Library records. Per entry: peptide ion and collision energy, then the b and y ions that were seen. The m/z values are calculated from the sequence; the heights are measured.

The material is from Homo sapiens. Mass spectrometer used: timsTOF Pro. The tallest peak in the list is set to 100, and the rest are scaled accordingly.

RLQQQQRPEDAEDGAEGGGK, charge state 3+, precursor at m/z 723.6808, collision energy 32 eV
261.156 <32.4> y(3)
318.177 <51.8> y(4)
398.251 <38.6> b(3)
447.220 <43.0> y(5)
469.768 <52.6> b(7)²⁺
526.310 <19.3> b(4)
575.278 <63.1> y(7)
582.815 <43.8> b(9)²⁺
640.329 <55.3> b(10)²⁺
675.847 <40.4> b(11)²⁺
690.305 <73.7> y(8)
740.369 <72.8> b(12)²⁺
782.427 <20.2> b(6)
797.882 <100.0> b(13)²⁺
819.348 <20.2> y(9)
826.393 <38.6> b(14)²⁺
861.911 <68.4> b(15)²⁺
886.396 <21.1> y(17)²⁺
890.385 <57.0> y(10)
926.433 <21.9> b(16)²⁺
954.943 <40.4> b(17)²⁺
983.454 <85.1> b(18)²⁺
1005.412 <66.7> y(11)
1011.965 <50.9> b(19)²⁺
1231.507 <9.6> y(13)

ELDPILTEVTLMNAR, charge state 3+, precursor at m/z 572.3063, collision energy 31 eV
243.134 <36.4> b(2)
358.161 <87.0> b(3)
455.214 <100.0> b(4)
467.245 <33.8> y(8)²⁺
568.298 <98.7> b(5)
574.311 <67.5> y(10)²⁺
630.853 <57.1> y(11)²⁺
793.435 <53.2> y(14)²⁺
1147.614 <53.2> y(10)

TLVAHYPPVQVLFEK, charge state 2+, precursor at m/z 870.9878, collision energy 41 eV
276.155 <56.7> y(2)
314.207 <100.0> b(3)
423.224 <36.5> y(3)
522.303 <75.7> b(5)
536.308 <52.7> y(4)
635.376 <37.8> y(5)
685.367 <54.1> b(6)
782.420 <29.7> b(7)
862.503 <56.7> y(7)
959.556 <74.3> y(8)
1056.609 <14.9> y(9)
1205.668 <31.1> b(11)
1219.672 <14.9> y(10)
1356.731 <14.9> y(11)

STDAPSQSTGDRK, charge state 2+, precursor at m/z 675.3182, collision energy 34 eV
303.214 <64.5> y(2)
304.114 <96.8> b(3)
375.151 <54.8> b(4)
576.310 <37.1> y(5)
663.342 <100.0> y(6)
975.485 <58.1> y(9)
1046.522 <43.6> y(10)

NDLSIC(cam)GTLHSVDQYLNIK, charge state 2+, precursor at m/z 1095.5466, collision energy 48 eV
230.077 <93.4> b(2)
260.197 <29.0> y(2)
343.161 <100.0> b(3)
374.240 <90.8> y(3)
430.193 <77.6> b(4)
487.324 <75.0> y(4)
543.277 <14.5> b(5)
650.387 <13.2> y(5)
703.308 <30.3> b(6)
778.446 <61.9> y(6)
861.377 <32.9> b(8)
893.473 <97.4> y(7)
992.541 <13.2> y(8)
1079.573 <54.0> y(9)
1111.520 <63.1> b(10)
1198.552 <42.1> b(11)
1216.632 <44.7> y(10)
1297.620 <14.5> b(12)
1412.647 <14.5> b(13)
1487.785 <29.0> y(13)

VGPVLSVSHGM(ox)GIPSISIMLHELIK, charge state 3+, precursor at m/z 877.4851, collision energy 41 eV
254.150 <79.8> b(3)
353.218 <23.6> b(4)
373.281 <46.1> y(3)
466.302 <47.2> b(5)
502.324 <74.2> y(4)
540.779 <29.2> b(11)²⁺
542.315 <51.7> y(9)²⁺
553.334 <46.1> b(6)
569.290 <31.5> b(12)²⁺
625.832 <57.3> b(13)²⁺
639.382 <25.9> y(5)
642.373 <25.9> y(11)²⁺
652.403 <34.8> b(7)
674.358 <23.6> b(14)²⁺
690.900 <100.0> y(12)²⁺
739.435 <11.2> b(8)
752.466 <47.2> y(6)
817.932 <50.6> b(17)²⁺
849.470 <30.3> y(15)²⁺
876.494 <91.0> b(9)
877.981 <16.9> y(16)²⁺
883.507 <44.9> y(7)
946.510 <49.4> y(17)²⁺
996.591 <85.4> y(8)
1083.077 <64.1> y(20)²⁺
1083.623 <13.5> y(9)
1137.572 <24.7> b(12)
1139.619 <78.7> y(21)²⁺
1250.656 <29.2> b(13)
1266.190 <27.0> y(24)²⁺
1283.739 <28.1> y(11)
1380.792 <56.2> y(12)

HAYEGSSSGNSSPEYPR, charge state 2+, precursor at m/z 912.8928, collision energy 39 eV
372.167 <27.0> b(3)
501.209 <56.7> b(4)
732.295 <100.0> b(7)
1164.455 <32.4> b(12)
1453.619 <81.1> y(14)

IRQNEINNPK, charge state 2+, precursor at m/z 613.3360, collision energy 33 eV
244.166 <100.0> y(2)
270.192 <82.7> b(2)
358.208 <24.4> y(3)
472.251 <25.2> y(4)
512.294 <29.9> b(4)
585.336 <8.7> y(5)
641.337 <53.6> b(5)
754.421 <48.0> b(6)
828.421 <8.7> y(7)
868.464 <100.0> b(7)
956.480 <18.1> y(8)
982.506 <92.9> b(8)
1079.559 <29.1> b(9)

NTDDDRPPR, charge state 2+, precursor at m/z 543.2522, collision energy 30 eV
272.172 <65.2> y(2)
331.125 <73.9> b(3)
369.224 <100.0> y(3)
446.152 <17.4> b(4)
525.326 <15.9> y(4)
561.179 <14.5> b(5)
640.353 <33.3> y(5)
717.280 <60.9> b(6)
870.406 <72.5> y(7)
911.385 <15.9> b(8)

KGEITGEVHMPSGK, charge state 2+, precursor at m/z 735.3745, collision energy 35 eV
291.166 <34.6> y(3)
315.166 <30.0> b(3)
388.219 <100.0> y(4)
428.250 <44.6> b(4)
519.260 <53.9> y(5)
529.298 <36.2> b(5)
586.320 <38.5> b(6)
656.318 <87.7> y(6)
715.362 <46.1> b(7)
755.387 <36.2> y(7)
814.430 <40.0> b(8)
884.429 <39.2> y(8)
941.451 <27.7> y(9)
951.489 <66.2> b(9)
1042.499 <30.0> y(10)
1082.530 <24.6> b(10)
1155.583 <22.3> y(11)
1179.583 <54.6> b(11)
1266.615 <20.0> b(12)
1341.647 <21.5> y(13)

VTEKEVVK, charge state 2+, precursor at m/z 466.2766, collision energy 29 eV
345.250 <65.0> y(3)
458.261 <53.0> b(4)
474.292 <85.5> y(4)
587.304 <61.4> b(5)
602.387 <12.0> y(5)
686.372 <30.1> b(6)
731.430 <100.0> y(6)
785.440 <37.4> b(7)
832.477 <98.8> y(7)

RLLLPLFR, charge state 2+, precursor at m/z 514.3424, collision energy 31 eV
270.192 <39.0> b(2)
383.277 <47.0> b(3)
435.271 <31.0> y(3)
496.361 <84.0> b(4)
532.324 <63.0> y(4)
593.413 <70.0> b(5)
645.408 <51.0> y(5)
706.497 <100.0> b(6)
758.492 <72.0> y(6)
853.566 <44.0> b(7)
871.576 <63.0> y(7)

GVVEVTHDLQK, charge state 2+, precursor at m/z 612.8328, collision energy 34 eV
256.166 <41.0> b(3)
275.171 <11.9> y(2)
385.208 <34.2> b(4)
388.255 <25.0> y(3)
484.277 <10.1> b(5)
503.282 <59.2> y(4)
585.324 <8.0> b(6)
640.341 <78.8> y(5)
722.383 <8.8> b(7)
741.389 <100.0> y(6)
837.410 <33.9> b(8)
840.457 <79.6> y(7)
950.494 <16.0> b(9)
969.500 <77.8> y(8)
1068.568 <27.6> y(9)
1078.553 <7.6> b(10)

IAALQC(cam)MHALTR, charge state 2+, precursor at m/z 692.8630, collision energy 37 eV
256.166 <63.9> b(3)
276.167 <32.3> y(2)
369.250 <25.6> b(4)
389.251 <31.6> y(3)
460.288 <69.9> y(4)
497.308 <7.5> b(5)
597.347 <100.0> y(5)
657.339 <28.6> b(6)
728.387 <55.6> y(6)
888.418 <72.9> y(7)
925.438 <64.6> b(8)
1016.476 <36.1> y(8)
1129.561 <88.7> y(9)
1200.598 <51.1> y(10)
1271.635 <18.8> y(11)